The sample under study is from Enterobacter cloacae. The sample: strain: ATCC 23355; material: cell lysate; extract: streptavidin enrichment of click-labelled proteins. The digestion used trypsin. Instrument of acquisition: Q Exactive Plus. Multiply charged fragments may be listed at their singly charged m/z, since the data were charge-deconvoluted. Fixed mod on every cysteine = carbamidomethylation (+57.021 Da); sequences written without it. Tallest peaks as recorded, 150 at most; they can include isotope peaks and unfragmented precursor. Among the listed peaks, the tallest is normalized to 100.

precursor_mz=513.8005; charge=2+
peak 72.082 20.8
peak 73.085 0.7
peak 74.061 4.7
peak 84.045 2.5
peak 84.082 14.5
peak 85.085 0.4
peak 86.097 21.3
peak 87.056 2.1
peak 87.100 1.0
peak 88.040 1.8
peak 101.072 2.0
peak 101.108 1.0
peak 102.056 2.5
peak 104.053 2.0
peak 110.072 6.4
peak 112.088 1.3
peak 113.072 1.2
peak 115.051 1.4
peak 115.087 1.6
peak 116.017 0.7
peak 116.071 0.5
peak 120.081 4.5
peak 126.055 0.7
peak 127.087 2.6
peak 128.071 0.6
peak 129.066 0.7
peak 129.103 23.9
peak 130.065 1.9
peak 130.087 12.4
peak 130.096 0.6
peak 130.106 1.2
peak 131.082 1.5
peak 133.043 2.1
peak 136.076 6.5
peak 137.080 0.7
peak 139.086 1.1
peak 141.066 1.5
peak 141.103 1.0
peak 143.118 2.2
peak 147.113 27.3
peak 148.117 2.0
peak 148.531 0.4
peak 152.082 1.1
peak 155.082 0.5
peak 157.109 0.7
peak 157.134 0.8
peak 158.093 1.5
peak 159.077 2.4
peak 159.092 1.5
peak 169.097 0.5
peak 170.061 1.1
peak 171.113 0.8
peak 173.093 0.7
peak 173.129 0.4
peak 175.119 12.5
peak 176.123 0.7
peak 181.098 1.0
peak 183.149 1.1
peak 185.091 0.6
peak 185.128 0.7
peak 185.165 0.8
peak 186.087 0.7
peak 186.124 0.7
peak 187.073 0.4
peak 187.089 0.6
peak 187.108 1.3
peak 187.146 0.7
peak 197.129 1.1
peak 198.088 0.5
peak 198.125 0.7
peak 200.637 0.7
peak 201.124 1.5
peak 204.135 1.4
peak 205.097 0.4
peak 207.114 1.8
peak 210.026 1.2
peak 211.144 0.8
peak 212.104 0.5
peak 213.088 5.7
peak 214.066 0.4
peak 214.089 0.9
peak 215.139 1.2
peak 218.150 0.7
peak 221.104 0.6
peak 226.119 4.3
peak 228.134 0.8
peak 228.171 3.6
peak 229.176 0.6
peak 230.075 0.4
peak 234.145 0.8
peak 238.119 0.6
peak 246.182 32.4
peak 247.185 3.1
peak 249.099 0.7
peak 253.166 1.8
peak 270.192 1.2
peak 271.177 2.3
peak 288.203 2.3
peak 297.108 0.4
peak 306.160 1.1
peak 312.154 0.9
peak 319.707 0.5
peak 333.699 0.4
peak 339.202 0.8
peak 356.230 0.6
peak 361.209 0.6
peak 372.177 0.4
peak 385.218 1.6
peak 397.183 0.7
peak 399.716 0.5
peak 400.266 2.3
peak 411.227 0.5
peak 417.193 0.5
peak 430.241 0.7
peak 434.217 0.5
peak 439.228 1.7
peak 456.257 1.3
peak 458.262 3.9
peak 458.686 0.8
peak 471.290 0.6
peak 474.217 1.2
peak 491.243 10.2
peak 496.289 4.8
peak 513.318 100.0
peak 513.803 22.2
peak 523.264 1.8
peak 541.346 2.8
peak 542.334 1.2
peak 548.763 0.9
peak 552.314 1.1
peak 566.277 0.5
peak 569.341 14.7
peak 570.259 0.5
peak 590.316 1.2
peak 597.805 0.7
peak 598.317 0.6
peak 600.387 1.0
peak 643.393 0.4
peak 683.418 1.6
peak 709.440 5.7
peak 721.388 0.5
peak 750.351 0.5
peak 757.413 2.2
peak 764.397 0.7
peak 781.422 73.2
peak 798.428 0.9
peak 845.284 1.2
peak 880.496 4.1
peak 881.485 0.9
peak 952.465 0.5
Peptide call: LRDALPDVK
Assignment confidence: high
Mods: none
Monoisotopic mass: 1025.5869 Da
Bond coverage: 7 of 8
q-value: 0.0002
Order not fixed by the main ion series: L1-R2
Fragment annotation:
y1: 147.11
y2: 246.18
y3: 361.21
y4: 458.26
y7: 757.41
b2: 270.19
b3: 385.22
b4: 456.26
b5: 569.34
b6(2+): 333.70
b7: 781.42
b8: 880.50
y1-H2O: 129.10
y1-NH3: 130.09
y2-H2O: 228.17
b2-NH3: 253.17
b4-NH3: 439.23
b5-NH3: 552.31
b7-NH3: 764.40
a5: 541.35
p(2+): 513.80
internal AL-CO: 157.13
internal DA-CO: 159.08
internal LP-CO: 183.15
internal PD-CO: 185.09
internal AL: 185.13
internal DA: 187.07
internal LP: 211.14
internal PD: 213.09
internal PDV: 312.15
V immonium: 72.08
K-NH3 immonium: 84.08
L/I immonium: 86.10
D immonium: 88.04
K immonium: 101.11
R-NH3 immonium: 112.09
V immonium+i: 73.09
K-NH3 immonium+i: 85.09
L/I immonium+i: 87.10
y1+i: 148.12
internal PD+i: 214.09
y2-H2O+i: 229.18
y2+i: 247.19